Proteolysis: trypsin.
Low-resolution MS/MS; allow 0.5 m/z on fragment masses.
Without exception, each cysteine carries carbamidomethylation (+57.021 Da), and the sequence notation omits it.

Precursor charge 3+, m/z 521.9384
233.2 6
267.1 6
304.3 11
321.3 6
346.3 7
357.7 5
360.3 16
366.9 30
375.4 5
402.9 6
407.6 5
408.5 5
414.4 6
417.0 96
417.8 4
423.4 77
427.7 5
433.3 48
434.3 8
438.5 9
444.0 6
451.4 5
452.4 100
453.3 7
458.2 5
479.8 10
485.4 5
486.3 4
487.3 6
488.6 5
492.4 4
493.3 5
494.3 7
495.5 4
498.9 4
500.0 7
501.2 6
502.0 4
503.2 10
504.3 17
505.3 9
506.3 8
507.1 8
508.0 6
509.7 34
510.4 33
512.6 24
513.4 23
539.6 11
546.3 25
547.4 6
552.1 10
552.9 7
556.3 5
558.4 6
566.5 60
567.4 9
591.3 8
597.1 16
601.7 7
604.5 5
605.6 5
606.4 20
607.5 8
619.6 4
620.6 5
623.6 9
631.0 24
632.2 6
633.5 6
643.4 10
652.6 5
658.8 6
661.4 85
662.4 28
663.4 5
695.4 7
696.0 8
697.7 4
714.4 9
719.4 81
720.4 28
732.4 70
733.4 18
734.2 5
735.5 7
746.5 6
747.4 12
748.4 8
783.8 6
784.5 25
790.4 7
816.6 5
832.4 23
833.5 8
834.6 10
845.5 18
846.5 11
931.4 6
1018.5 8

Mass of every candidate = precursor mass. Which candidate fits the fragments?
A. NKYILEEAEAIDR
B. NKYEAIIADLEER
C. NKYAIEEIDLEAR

Option: B; peptide: NKYEAIIADLEER. b and y ions with a match: 4 for A, 20 for B and 9 for C.

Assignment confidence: very strong, 99%
Fragment annotation:
mz,ion
304.3,y2
360.3,b6^2
366.9,y6^2
417.0,b7^2
423.4,y7^2
433.3,y3
434.3,y3 iso1
452.4,b8^2
479.8,y8^2
509.7,b9^2
546.3,y4
547.4,y4 iso1
566.5,b10^2
606.4,b5
607.5,b5 iso1
631.0,b11^2
643.4,y5-H2O
661.4,y5
662.4,y5 iso1
695.4,b12^2
714.4,y6-H2O
719.4,b6
720.4,b6 iso1
732.4,y6
733.4,y6 iso1
832.4,b7
833.5,b7 iso1
845.5,y7
846.5,y7 iso1